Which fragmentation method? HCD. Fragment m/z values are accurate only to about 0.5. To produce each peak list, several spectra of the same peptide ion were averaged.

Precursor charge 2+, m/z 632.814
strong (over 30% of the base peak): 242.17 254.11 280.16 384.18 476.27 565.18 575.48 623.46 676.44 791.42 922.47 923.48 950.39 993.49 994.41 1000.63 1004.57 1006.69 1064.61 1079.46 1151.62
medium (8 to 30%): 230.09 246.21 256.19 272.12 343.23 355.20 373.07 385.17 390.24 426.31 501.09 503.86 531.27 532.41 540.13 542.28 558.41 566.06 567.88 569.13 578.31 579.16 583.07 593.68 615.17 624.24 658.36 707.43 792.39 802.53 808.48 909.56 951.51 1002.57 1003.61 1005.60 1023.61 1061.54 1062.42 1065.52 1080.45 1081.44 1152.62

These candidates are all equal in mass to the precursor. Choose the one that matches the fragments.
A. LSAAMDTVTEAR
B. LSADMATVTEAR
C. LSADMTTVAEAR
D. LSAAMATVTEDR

Option A. Ion matches (b and y): 12 for A, 9 for B, 6 for C and 8 for D.

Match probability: 99%
Peak annotations:
| m/z | ion |
|---|---|
| 246.21 | y_2 +AR |
| 476.27 | y_4 +TE |
| 575.48 | y_5 +V |
| 676.44 | y_6 +T |
| 791.42 | y_7 +D |
| 922.47 | y_8 +M |
| 993.49 | y_9 +A |
| 1064.61 | y_10 +A |
| 1151.62 | y_11 +S |
| 272.12 | b_3 +LSA |
| 343.23 | b_4 +A |
| 658.36 | y_6-H2O |
| 254.11 | b_3-H2O |
| 792.39 | y_7 13C |
| 923.48 | y_8 13C |
| 994.41 | y_9 13C |
| 1065.52 | y_10 13C |
| 1152.62 | y_11 13C |